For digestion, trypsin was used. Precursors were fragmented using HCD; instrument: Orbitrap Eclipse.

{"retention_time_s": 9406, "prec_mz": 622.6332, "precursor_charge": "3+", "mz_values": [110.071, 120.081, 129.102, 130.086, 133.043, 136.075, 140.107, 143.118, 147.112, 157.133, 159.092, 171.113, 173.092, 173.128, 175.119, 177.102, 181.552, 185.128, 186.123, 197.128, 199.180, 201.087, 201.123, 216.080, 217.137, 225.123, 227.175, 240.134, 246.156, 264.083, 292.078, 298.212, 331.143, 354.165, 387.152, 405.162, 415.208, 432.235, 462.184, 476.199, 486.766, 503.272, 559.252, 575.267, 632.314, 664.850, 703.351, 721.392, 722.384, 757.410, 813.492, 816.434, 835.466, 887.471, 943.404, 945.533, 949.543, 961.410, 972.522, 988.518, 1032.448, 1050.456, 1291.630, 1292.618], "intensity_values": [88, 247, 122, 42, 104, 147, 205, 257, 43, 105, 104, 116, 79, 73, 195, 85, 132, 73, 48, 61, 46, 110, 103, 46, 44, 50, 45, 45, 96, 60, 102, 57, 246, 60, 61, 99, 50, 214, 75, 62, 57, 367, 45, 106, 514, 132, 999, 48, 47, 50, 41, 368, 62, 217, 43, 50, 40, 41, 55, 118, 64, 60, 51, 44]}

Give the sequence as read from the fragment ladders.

At charge 3+, a precursor m/z of 622.6332 gives a neutral mass of 1864.878 Da.

y ladder, starting at 19.018 for water plus a proton, read from the C-terminus:
y1 175.119: +156.101 = R
y2 246.156: +71.037 = A
y3 432.235: +186.079 = W
y4 503.272: +71.037 = A
y5 632.314: +129.042 = E
y6 703.351: +71.037 = A
y7 816.434: +113.083 = L/I
y8 887.471: +71.037 = A
y9 988.518: +101.047 = T
y? 1291.630: +303.112 = residues left unassigned
What remains between the final y ion and the whole peptide (MH+)? 574.26 = residues left unassigned

Reading the b ions from the N-terminus, with a proton (1.007) as the start:
b2 171.113: +170.106 = a gap that could be A + V, or G + L/I
b3 331.143: +160.030 = C(+57.02)
b4 462.184: +131.041 = M
b5 575.267: +113.083 = L/I
b? 1050.456: +475.189 = residues left unassigned

These steps get as far as (170.106 Da)C(+57.02)ML(303.112 Da)TALAEAWAR, leaving the gaps open. Mass does not tell L from I, so L stands for either.

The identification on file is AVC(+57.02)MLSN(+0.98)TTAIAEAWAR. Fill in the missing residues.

Gap 170.106 -> AV (170.106)
Gap 303.112 -> SN(+0.98)T (303.107)
Whole peptide: calculated 1864.881 Da, measured 1864.878.

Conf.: 95%
Assignments:
ion	m/z
imm C(cam)	133.043
a2+	143.118
int AI-CO	157.133
imm W	159.092
b2+	171.113
int TA	173.092
int LS-CO	173.128
y1+	175.119
int AI	185.128
int AE	201.087
int LS	201.123
y2+	246.156
int C(+57.02)M-CO	264.083
int C(+57.02)M	292.078
b3+	331.143
int C(+57.02)ML	405.162
y3-NH3+	415.208
y3+	432.235
b4+	462.184
y4+	503.272
b5+	575.267
y5+	632.314
y6+	703.351
y7+	816.434
y8+	887.471
b9-H2O+	961.410
y9+	988.518
b10-H2O+	1032.448
b10+	1050.456
y12+	1291.630